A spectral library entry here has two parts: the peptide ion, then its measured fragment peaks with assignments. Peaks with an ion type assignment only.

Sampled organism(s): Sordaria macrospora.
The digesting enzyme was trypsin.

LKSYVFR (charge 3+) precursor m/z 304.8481
1) 72.081 65 [immonium V]
2) 84.081 30 [immonium K-NH3]
3) 86.097 41 [immonium L/I]
4) 120.081 12 [immonium F]
5) 136.076 13 [immonium Y]
6) 158.092 6 [y1-NH3]
7) 175.119 22 [y1]
8) 219.148 1 [VF-CO internal]
9) 223.107 8 [SY-CO internal]
10) 242.186 4 [b2]
11) 247.145 3 [VF internal]
12) 251.102 3 [SY internal]
13) 322.187 100 [y2]
14) 329.217 1 [b3]
15) 361.186 1 [KSY-H2O internal]
16) 379.196 3 [KSY internal]
17) 391.709 1 [y6-NH3++]
18) 421.255 17 [y3]
19) 464.288 2 [a4]
20) 492.283 4 [b4]
21) 584.318 5 [y4]
22) 653.337 2 [y5-H2O]
23) 671.352 11 [y5]
Confidence: 99%

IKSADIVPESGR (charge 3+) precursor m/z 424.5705
1) 158.092 2 [y1-NH3]
2) 175.119 3 [y1]
3) 199.108 4 [PE-CO internal]
4) 227.102 4 [PE internal]
5) 232.140 1 [y2]
6) 242.187 2 [b2]
7) 274.102 4 [SAD internal]
8) 319.172 15 [y3]
9) 387.187 5 [SADI internal]
10) 402.200 1 [KSAD internal]
11) 430.200 2 [y4-H2O]
12) 448.214 12 [y4]
13) 497.271 3 [b5-H2O]
14) 515.282 12 [b5]
15) 527.257 2 [y5-H2O]
16) 528.239 3 [y5-NH3]
17) 545.268 100 [y5]
18) 600.370 3 [a6]
19) 610.352 3 [b6-H2O]
20) 628.368 22 [b6]
21) 644.335 1 [y6]
22) 727.430 2 [b7]
Confidence: 99%